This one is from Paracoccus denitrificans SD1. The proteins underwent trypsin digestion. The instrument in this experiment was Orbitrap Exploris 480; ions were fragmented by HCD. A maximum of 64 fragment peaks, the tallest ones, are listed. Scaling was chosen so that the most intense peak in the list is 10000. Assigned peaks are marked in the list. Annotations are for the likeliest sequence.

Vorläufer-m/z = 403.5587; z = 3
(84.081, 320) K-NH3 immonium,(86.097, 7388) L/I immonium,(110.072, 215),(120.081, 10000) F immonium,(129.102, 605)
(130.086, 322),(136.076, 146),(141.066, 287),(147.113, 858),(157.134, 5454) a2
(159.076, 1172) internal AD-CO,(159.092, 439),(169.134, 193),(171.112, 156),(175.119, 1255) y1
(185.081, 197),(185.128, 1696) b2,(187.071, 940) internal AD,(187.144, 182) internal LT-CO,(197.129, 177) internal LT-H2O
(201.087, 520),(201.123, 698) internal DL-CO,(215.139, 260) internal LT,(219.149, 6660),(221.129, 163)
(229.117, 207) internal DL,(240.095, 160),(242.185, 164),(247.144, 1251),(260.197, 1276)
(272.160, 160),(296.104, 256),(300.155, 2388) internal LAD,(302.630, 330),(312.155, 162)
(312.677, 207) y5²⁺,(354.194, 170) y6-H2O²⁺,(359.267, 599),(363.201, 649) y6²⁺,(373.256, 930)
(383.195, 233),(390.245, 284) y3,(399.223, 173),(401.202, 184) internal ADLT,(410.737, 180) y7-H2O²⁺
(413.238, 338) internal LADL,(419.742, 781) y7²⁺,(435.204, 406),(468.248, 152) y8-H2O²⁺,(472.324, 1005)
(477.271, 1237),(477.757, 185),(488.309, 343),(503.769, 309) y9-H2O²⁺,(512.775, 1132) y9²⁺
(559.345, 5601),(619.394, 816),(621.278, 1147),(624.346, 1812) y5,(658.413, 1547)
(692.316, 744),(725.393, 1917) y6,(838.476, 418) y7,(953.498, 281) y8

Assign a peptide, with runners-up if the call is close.
ALADLTFSSKR
Conf.: high
Alternatives: none
Probable second peptide in the scan: FVAEVLK, charge 2, m/z 403.24; its peaks: y1 147.11, b2 247.14, y2 260.20, y3 359.27, y4 488.31, y5 559.35, y6 658.41